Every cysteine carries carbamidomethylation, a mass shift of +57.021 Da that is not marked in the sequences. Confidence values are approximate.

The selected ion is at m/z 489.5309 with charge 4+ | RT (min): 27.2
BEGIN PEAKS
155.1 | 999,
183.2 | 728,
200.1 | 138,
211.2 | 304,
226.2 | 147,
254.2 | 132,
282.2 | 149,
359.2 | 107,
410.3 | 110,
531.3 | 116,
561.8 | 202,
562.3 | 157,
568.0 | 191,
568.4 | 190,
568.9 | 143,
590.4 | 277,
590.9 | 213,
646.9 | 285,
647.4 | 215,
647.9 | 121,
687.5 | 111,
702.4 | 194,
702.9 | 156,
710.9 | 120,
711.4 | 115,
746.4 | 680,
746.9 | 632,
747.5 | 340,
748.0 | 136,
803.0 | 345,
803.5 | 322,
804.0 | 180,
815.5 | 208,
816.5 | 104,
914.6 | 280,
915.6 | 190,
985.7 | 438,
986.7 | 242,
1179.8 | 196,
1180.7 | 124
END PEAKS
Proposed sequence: GPVPLAQLGHAVQRPVGMK
Confidence: 0.99
Molecular formula: C87H147N27O22S
Theoretical neutral mass: 1954.0935 Da
Precursor error: +0.5 ppm
Share of listed intensity explained: 54%
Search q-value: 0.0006
Measured neutral mass: 1954.094 Da
Order taken from the database: G1-P2, G9-H10, P15-K19
Labelled peaks: 155.1 = b2+, 226.2 = a3+, 254.2 = b3+, 531.3 = y5+, 561.8 = y10++ or b12-H2O++, 568.0 = y16+++, 590.4 = y11++, 646.9 = y12++, 687.5 = y6+, 710.9 = y13++, 746.4 = y14++, 803.0 = y15++, 815.5 = y7+, 816.5 = y7+ M+1, 914.6 = y8+, 915.6 = y8+ M+1, 985.7 = y9+, 986.7 = y9+ M+1, 1179.8 = y11+, 1180.7 = y11+ M+1

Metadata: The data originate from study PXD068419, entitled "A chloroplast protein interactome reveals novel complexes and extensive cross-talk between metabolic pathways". Taxon: Chlamydomonas reinhardtii. Enzymatic digestion was performed using trypsin. Instrument for these spectra: Orbitrap Fusion Lumos. Fragment m/z values are accurate only to about 0.5.